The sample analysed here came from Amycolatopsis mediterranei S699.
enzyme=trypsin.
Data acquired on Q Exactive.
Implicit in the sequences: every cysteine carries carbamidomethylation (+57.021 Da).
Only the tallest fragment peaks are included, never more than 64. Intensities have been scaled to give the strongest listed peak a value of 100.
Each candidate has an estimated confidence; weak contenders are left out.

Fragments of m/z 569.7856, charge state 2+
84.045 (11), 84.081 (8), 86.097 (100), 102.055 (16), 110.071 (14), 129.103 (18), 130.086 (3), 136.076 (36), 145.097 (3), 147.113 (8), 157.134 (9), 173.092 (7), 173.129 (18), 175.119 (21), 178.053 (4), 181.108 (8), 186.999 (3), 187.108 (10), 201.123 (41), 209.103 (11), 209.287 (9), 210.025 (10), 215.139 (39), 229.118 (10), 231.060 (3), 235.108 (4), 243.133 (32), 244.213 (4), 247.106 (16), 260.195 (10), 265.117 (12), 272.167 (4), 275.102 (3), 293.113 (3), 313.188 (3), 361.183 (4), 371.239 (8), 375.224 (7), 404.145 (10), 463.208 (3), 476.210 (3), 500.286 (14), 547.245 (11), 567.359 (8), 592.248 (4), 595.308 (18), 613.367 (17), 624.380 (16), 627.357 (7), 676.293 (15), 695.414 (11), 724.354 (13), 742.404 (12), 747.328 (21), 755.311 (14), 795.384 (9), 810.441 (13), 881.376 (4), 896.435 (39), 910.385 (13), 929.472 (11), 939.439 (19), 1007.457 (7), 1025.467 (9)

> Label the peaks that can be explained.
84.045 imm. E-H2O | 84.081 imm. K-NH3 | 86.097 imm. L/I | 102.055 imm. E | 129.103 y(1)-H2O | 130.086 y(1)-NH3 | 136.076 imm. Y | 147.113 y(1) | 215.139 a(2) | 243.133 b(2) | 260.195 y(2) | 375.224 y(3) | 595.308 y(5) | 724.354 y(6) | 795.384 y(7) | 896.435 y(8)

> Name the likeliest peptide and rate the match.
1) IETAEGYDLK, secure, 99%

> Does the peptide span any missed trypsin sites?
No missed cleavages.

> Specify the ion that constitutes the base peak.
m/z 86.097 is assigned as imm. L/I, that is, the immonium ion of leucine or isoleucine.

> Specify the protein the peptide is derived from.
Acyl-CoA dehydrogenase (RAM_15955, A0A9R0U8D1), residues 38 to 47.

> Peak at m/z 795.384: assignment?
m/z 795.384: y(7), the last 7 residues (AEGYDLK), charge 1+.